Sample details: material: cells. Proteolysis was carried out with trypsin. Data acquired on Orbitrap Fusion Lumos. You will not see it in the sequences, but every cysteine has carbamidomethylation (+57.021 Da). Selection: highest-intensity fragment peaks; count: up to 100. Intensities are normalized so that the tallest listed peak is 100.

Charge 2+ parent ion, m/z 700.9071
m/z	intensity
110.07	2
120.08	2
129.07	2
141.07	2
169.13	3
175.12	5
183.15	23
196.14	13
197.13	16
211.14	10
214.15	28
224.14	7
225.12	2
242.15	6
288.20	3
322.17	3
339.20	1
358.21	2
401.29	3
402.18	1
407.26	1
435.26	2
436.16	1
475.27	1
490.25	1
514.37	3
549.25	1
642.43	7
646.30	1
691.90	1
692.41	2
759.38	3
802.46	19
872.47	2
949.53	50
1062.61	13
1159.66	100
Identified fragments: immonium F = 120.08 | y1 = 175.12 | internal LP-CO = 183.15 | internal LP = 211.14 | a2 = 214.15 | b2-H2O = 224.14 | b2-NH3 = 225.12 | b2 = 242.15 | y2 = 288.20 | b3-NH3 = 322.17 | b3 = 339.20 | internal PIF = 358.21 | y3 = 401.29 | internal CQL = 402.18 | b4-NH3 = 435.26 | internal FCQ = 436.16 | y7^2+ = 475.27 | y4 = 514.37 | internal IFCQ = 549.25 | y5 = 642.43 | internal PIFCQ = 646.30 | precursor-H2O^2+ = 691.90 | b6 = 759.38 | y6 = 802.46 | y7 = 949.53 | y8 = 1062.61 | y9 = 1159.66
What it could be:
1. QLPIFCQLILR	0.99
Formula: C65H109N17O15S
Theoretical neutral mass: 1399.8010 Da
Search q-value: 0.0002
Order not fixed by the main ion series: Q1-L2